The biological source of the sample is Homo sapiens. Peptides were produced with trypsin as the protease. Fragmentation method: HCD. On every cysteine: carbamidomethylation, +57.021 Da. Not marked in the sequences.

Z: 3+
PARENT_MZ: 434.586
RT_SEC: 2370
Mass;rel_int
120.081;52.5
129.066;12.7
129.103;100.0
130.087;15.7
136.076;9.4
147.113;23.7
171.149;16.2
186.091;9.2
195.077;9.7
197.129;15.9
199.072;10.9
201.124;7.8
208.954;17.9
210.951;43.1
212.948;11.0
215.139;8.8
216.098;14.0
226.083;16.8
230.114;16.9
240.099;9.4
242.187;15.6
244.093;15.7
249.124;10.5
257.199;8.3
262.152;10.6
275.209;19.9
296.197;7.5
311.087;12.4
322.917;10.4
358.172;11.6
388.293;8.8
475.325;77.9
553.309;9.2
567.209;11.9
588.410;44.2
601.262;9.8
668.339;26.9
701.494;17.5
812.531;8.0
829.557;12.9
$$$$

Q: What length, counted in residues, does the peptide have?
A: 11 residues long.

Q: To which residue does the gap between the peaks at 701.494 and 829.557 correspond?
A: Measured gap 128.063 versus residue mass 128.059: a match to glutamine (Q).

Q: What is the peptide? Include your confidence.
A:
#1 NETQQIISLKK (99%)

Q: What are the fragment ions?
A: {"129.10": "y1-H2O+", "130.09": "y1-NH3+", "147.11": "y1+", "216.10": "a2+", "226.08": "b2-H2O+", "244.09": "b2+", "257.20": "y2-H2O+", "275.21": "y2+", "358.17": "internal TQQ", "388.29": "y3+", "475.33": "y4+", "588.41": "y5+", "601.26": "b5+", "701.49": "y6+", "812.53": "y7-NH3+", "829.56": "y7+"}

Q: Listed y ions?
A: y1, y2, y3, y4, y5, y6 and y7.